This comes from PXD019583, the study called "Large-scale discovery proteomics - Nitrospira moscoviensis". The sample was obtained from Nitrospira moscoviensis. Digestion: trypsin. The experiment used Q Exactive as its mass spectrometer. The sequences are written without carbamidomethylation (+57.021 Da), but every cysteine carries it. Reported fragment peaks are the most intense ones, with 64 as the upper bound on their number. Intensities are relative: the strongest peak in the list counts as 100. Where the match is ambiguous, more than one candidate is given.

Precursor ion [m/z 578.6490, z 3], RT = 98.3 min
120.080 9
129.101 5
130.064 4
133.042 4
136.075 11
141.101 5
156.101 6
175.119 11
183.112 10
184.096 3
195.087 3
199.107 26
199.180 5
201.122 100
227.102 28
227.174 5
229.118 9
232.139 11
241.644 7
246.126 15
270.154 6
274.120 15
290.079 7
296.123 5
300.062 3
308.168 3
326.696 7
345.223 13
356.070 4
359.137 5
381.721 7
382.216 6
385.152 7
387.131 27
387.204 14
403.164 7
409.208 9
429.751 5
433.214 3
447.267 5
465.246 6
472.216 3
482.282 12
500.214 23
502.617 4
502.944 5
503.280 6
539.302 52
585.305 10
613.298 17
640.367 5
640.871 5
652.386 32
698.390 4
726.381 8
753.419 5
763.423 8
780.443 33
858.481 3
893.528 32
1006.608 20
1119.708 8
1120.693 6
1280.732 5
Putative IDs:
- DLPECLLLQLGHLGR - 0.99
Chemical formula: C76H128N22O22S; Precursor error: -2.5 ppm; Matched intensity: 79%; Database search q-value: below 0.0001
Fragment matches: 133.042 [immonium C(cam)], 175.119 [y1+], 195.087 [int(GH)], 199.107 [int(PE-CO)], 199.180 [int(LL-CO)], 201.122 [a2+], 227.102 [int(PE)], 227.174 [int(LL)], 229.118 [b2+], 232.139 [y2+], 241.644 [y4++], 246.126 [int(CL-CO)], 270.154 [y5++], 274.120 [int(CL)], 290.079 [int(EC)], 308.168 [int(LGH)], 326.696 [y6++], 345.223 [y3+], 382.216 [y7-NH3++], 385.152 [int(ECL-H2O)], 387.131 [int(PEC)], 387.204 [int(CLL)], 403.164 [int(ECL)], 447.267 [y8++], 482.282 [y4+], 500.214 [int(LPEC)], 539.302 [y5+], 613.298 [int(PECLL)], 640.367 [y11++], 640.871 [y11++ isotope], 652.386 [y6+], 726.381 [int(PECLLL)], 753.419 [y13++], 763.423 [y7-NH3+], 780.443 [y7+], 893.528 [y8+], 1006.608 [y9+]